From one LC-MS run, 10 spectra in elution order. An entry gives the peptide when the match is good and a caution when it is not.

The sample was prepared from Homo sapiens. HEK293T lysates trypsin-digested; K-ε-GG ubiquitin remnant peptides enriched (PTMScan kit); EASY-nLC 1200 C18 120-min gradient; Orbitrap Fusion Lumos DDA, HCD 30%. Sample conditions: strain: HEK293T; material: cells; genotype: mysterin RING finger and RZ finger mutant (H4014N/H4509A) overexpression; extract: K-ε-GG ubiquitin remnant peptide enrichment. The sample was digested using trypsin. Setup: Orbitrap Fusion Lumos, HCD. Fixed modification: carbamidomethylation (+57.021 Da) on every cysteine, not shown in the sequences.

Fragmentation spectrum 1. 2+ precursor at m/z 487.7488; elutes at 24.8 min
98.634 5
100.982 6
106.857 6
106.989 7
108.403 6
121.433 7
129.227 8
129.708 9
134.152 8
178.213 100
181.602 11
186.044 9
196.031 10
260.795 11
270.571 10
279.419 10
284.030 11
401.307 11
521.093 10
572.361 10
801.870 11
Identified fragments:
| m/z | ion |
|---|---|
| 572.361 | y5 |
Proposed peptide: SADEANVLR
Assignment confidence: low

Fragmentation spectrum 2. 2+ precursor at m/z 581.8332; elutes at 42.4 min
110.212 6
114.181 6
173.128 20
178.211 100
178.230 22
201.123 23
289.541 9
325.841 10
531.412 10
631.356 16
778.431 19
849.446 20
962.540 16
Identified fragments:
| m/z | ion |
|---|---|
| 631.356 | y5 |
| 778.431 | y6 |
| 849.446 | y7 |
| 962.540 | y8 |
| 201.123 | b2 |
| 173.128 | a2 |
Proposed peptide: TVIAFRAQEK
Assignment confidence: high

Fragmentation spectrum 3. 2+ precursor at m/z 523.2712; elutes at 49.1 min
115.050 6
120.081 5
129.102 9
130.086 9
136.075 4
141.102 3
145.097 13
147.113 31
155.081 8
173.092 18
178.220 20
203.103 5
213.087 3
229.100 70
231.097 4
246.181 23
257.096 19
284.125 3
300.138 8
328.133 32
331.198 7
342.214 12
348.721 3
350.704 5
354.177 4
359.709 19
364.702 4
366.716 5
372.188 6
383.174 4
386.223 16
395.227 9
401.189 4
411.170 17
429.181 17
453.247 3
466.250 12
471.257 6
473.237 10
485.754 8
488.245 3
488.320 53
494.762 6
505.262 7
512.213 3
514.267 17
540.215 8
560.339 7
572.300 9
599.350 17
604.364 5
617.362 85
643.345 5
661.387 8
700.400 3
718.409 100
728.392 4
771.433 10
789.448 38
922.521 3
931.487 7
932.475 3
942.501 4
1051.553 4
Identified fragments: nothing assigned
Proposed peptide: no confident match

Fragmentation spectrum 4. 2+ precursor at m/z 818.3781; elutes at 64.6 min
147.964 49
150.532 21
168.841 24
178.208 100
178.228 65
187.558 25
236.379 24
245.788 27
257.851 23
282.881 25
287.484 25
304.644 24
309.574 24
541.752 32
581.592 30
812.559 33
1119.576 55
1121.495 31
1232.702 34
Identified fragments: nothing assigned
Proposed peptide: unassigned

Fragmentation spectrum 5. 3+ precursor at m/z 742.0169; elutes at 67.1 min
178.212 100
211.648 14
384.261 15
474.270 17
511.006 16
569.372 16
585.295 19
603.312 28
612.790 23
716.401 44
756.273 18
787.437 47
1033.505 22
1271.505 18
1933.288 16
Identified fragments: nothing assigned
Proposed peptide: unidentified

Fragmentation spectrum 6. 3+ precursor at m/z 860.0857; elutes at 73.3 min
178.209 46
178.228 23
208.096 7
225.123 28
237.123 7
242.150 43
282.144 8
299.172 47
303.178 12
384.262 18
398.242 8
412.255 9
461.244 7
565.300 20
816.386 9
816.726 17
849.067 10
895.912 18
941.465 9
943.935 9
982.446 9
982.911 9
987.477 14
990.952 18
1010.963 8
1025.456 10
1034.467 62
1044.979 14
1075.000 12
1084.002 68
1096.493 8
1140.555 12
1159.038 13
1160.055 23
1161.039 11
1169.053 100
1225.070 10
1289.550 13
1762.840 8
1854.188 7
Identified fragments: nothing assigned
Proposed peptide: not identified

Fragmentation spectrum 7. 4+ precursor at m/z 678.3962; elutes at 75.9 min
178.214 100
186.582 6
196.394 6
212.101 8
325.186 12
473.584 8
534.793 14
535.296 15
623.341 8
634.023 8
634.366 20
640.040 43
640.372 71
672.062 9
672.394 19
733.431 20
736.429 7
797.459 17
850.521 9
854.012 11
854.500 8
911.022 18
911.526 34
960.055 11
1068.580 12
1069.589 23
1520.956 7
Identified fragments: nothing assigned
Proposed peptide: no reliable match

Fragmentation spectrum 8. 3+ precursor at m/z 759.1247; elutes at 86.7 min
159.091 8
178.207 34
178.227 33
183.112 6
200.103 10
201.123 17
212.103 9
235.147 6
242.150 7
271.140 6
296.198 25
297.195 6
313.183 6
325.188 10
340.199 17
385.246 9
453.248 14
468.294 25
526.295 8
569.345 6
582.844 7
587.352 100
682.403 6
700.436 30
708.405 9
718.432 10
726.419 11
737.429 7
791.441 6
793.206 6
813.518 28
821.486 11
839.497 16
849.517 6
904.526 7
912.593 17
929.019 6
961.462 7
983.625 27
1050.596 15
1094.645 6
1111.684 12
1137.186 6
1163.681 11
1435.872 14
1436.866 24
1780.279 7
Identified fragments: nothing assigned
Proposed peptide: no peptide assigned

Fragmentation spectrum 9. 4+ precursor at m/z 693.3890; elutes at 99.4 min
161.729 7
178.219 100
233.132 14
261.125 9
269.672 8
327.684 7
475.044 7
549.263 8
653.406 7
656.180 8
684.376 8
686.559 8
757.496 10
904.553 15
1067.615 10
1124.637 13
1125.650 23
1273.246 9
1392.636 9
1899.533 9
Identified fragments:
| m/z | ion |
|---|---|
| 261.125 | y4^2+ |
| 1125.650 | b10 |
Proposed peptide: KTEAKAFLHVPAKVIIGLAFDCVDK
Assignment confidence: low

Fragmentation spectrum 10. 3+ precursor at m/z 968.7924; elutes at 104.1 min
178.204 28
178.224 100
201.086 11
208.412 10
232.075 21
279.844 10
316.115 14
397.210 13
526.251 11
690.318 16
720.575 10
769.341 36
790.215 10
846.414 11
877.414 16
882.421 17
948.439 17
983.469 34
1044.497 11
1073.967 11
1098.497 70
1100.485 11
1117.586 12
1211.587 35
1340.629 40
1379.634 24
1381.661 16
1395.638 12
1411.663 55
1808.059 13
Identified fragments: nothing assigned
Proposed peptide: not identified